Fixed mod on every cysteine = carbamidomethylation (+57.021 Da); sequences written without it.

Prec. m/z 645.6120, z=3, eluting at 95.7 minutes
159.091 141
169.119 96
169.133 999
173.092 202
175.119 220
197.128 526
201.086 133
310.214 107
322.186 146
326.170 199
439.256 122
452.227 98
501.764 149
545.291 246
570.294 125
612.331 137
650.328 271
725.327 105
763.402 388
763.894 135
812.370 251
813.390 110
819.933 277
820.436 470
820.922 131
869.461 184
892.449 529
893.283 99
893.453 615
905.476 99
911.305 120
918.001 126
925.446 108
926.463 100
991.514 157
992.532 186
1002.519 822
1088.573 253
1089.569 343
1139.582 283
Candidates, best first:
#1 FECSEEEVLSCLYNR, probable
Elemental formula: C81H123N21O30S2
Intensity explained: 10%
Bond coverage: 6 of 14
Source protein: 5'-AMP-activated protein kinase catalytic subunit alpha-1 (PRKAA1, Q13131)
Position in protein: 311-325
Measured neutral mass: 1933.814 Da
Residues whose order the peaks leave open: F1-E7, C11-L12, Y13-N14
Peak assignments:
159.091 141 unknown
169.119 96 unknown
169.133 999 unknown
173.092 202 unknown
175.119 220 y1
197.128 526 unknown
201.086 133 unknown
310.214 107 unknown
322.186 146 unknown
326.170 199 unknown
439.256 122 unknown
452.227 98 y3
501.764 149 unknown
545.291 246 unknown
570.294 125 unknown
612.331 137 unknown
650.328 271 unknown
725.327 105 y5
763.402 388 unknown
763.894 135 unknown
812.370 251 y6
813.390 110 unknown
819.933 277 unknown
820.436 470 unknown
820.922 131 unknown
869.461 184 unknown
892.449 529 unknown
893.283 99 b7-H2O
893.453 615 unknown
905.476 99 unknown
911.305 120 b7
918.001 126 unknown
925.446 108 y7
926.463 100 unknown
991.514 157 unknown
992.532 186 unknown
1002.519 822 unknown
1088.573 253 unknown
1089.569 343 unknown
1139.582 283 unknown

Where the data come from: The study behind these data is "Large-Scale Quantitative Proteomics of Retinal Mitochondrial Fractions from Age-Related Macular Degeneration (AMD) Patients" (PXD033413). Species sampled: Homo sapiens. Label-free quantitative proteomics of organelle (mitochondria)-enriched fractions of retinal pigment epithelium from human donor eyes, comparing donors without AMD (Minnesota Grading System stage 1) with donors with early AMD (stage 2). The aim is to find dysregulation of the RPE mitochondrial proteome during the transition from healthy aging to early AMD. Protease used: trypsin. Measured on Orbitrap Fusion Lumos.